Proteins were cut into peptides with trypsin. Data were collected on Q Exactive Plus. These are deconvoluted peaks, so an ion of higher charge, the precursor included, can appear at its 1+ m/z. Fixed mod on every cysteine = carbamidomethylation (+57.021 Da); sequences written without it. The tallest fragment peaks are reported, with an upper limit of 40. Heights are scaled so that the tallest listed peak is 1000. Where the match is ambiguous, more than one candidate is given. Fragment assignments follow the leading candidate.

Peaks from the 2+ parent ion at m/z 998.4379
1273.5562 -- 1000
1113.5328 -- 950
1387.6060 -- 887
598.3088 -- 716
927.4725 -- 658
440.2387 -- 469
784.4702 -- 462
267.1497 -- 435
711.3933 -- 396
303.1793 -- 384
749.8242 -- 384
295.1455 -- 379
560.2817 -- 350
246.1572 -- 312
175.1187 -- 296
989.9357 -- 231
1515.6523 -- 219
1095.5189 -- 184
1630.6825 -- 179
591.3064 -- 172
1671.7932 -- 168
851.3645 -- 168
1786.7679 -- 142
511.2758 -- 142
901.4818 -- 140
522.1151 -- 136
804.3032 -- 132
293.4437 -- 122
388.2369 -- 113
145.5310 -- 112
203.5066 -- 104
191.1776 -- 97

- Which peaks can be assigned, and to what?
  y1	175.12
a2	267.15
b2	295.15
y2	303.18
y3	440.24
y4	511.28
y5	598.31
y6	711.39
y13-NH3++	749.82
y15++	851.36
y8	927.47
y10-H2O	1095.52
y10	1113.53
y11	1273.56
y12	1387.61
y13	1515.65
y14	1630.68

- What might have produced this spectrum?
  - FFADQNCGESEISAHQR: 99%

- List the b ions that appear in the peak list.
  b2.

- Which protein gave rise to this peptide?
  Nitrate reductase molybdenum cofactor assembly chaperone NarJ (narJ, A0A156ZCQ7), residues 201 to 217.

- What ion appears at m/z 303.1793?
  At m/z 303.1793: y2, corresponding to the last 2 residues (QR), charge 1+.